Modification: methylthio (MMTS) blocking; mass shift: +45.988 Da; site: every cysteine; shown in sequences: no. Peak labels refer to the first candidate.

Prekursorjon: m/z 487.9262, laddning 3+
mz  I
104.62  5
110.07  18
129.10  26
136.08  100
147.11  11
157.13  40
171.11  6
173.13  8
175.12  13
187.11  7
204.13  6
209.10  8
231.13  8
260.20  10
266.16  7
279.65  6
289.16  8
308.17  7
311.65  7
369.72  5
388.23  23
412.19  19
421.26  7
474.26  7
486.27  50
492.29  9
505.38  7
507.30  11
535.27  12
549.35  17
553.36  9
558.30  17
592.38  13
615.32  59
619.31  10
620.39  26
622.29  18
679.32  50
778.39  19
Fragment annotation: 110.07 H immonium | 136.08 Y immonium | 171.11 internal AV | 175.12 y1 | 209.10 internal HA | 266.16 b2 | 279.65 y5-CH4SO^2+ | 289.16 y2 | 308.17 internal HAV | 311.65 y5^2+ | 388.23 y3 | 421.26 internal HAVL | 535.27 y4 | 549.35 b5 | 558.30 y5-CH4SO | 615.32 y6-CH4SO | 620.39 b6 | 622.29 y5 | 679.32 y6 | 778.39 y7-CH4SO
Proposed peptides:
- KHAVLAYGSM[+15.9949]VNR (secure)
Molecular formula: C63H104N20O18S
Mass error: +0.7 ppm
Intensity explained: 62%
Order not fixed by the main ion series: K1-H2, A3-L5

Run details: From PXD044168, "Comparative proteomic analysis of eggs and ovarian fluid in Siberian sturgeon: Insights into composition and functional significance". This one is from Acipenser baerii. Comparative proteomic study of eggs and ovarian fluid collected from the same five hormonally stimulated Siberian sturgeon females in the spawning season. The aim was to characterise the protein composition of both materials and identify differentially abundant proteins and their functions. Protease for the digest: trypsin. Measurements were performed with Orbitrap Exploris 480 as the instrument.